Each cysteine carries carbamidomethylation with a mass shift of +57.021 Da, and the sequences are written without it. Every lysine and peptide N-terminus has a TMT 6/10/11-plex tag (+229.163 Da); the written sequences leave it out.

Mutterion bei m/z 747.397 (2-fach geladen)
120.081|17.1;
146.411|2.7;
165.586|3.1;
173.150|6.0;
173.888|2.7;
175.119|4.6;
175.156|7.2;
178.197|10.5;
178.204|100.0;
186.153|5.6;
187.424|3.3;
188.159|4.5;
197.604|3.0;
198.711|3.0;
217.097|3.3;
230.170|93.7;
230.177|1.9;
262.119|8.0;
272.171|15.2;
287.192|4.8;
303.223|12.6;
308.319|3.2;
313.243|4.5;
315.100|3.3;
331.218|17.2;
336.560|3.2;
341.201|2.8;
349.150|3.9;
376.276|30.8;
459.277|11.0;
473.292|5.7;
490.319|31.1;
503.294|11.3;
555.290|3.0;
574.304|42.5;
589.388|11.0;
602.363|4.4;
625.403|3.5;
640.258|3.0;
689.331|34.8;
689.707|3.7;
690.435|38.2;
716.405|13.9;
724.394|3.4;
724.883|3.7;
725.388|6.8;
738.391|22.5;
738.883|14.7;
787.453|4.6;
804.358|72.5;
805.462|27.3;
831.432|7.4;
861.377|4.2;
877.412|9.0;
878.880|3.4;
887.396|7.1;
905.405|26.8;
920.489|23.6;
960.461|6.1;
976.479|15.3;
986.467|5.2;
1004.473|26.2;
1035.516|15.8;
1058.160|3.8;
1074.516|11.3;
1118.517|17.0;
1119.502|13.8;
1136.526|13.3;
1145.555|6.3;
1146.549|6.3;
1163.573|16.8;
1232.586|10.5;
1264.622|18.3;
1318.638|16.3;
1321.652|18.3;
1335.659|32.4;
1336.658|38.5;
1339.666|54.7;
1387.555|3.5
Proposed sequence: TQDDDTVNK - very strong
Monoisotopic mass: 1492.7775 Da
Intensity explained: 54%
Backbone bonds with an ion: 8 of 8
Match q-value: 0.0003
Protein match: Inositol hexakisphosphate and diphosphoinositol-pentakisphosphate kinase 2 (Ppip5k2, Q6ZQB6)
Position in protein: 799-807
Precursor neutral mass: 1492.779 Da
Matched peaks:
intact tag 230.17
a1 303.22
b1 331.22
y1 376.28
b2 459.28
y2-NH3 473.29
y2 490.32
b3 574.30
y3 589.39
b4 689.33
y4 690.44
precursor-H2O 2+ 738.39
precursor-NH3 2+ 738.88
y5-H2O 787.45
b5 804.36
y5 805.46
a6 877.41
b6-H2O 887.40
b6 905.41
y6 920.49
a7 976.48
b7-H2O 986.47
b7 1004.47
y7 1035.52
b8 1118.52
y8-H2O 1145.56
y8-NH3 1146.55
y8 1163.57

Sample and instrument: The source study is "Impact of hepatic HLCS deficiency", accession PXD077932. The sample comes from Mus musculus. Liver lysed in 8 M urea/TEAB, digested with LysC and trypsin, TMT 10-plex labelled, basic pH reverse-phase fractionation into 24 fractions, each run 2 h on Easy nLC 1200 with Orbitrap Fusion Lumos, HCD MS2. Cleaved with trypsin. Note that the data were acquired on Orbitrap Fusion Lumos with HCD fragmentation.